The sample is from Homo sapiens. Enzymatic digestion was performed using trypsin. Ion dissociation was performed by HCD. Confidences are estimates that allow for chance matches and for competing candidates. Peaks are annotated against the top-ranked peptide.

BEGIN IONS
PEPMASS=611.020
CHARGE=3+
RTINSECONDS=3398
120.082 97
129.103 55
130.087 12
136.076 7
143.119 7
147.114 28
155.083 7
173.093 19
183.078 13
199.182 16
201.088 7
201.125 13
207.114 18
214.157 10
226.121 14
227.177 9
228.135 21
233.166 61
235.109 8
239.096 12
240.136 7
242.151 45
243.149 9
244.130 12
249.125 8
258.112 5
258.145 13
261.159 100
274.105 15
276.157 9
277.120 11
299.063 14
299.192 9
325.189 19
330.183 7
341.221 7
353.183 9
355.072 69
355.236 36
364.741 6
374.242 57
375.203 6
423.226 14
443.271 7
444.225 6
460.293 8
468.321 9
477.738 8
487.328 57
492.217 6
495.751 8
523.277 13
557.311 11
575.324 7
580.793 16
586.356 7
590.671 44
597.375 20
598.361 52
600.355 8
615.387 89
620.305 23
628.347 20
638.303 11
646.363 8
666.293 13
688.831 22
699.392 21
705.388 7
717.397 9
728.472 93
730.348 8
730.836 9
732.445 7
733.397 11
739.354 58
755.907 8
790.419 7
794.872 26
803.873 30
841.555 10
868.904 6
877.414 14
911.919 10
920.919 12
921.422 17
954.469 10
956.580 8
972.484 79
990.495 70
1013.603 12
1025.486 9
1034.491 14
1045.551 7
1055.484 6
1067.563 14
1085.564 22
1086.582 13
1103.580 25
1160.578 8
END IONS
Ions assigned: 147.11 = y1+, 261.16 = y2+, 374.24 = y3+, 487.33 = y4+, 615.39 = y5+, 728.47 = y6+, 364.74 = y6++, 841.56 = y7+, 956.58 = y8+, 1013.60 = y9+, 201.09 = b2+, 258.11 = b3+, 646.36 = b6+, 717.40 = b7+, 990.50 = b10+, 495.75 = b10++, 1103.58 = b11+, 129.10 = y1-H2O+, 130.09 = y1-NH3+, 243.15 = y2-H2O+, 244.13 = y2-NH3+, 598.36 = y5-NH3+, 183.08 = b2-H2O+, 353.18 = b4-H2O+, 628.35 = b6-H2O+, 699.39 = b7-H2O+, 972.48 = b10-H2O+, 1085.56 = b11-H2O+, 173.09 = a2+, 199.18 = internal II-CO, 214.16 = internal IQ-CO, 227.18 = internal II, 228.14 = internal IN, 242.15 = internal IQ, 274.11 = internal TGD, 341.22 = internal IIN, 355.24 = internal IIQ, 460.29 = internal LKFA, 468.32 = internal IIQI, 120.08 = immonium F
Rank 1: EAGLKFATGDIIQIINK (high, 99%)
Modified residues: none | Calculated mass: 1830.0251 Da | Backbone bonds with an ion: 13 of 16 | Protein's organism: Homo sapiens | Measured neutral mass: 1830.038 Da | Residues whose order the peaks leave open: E1-A2, L4-F6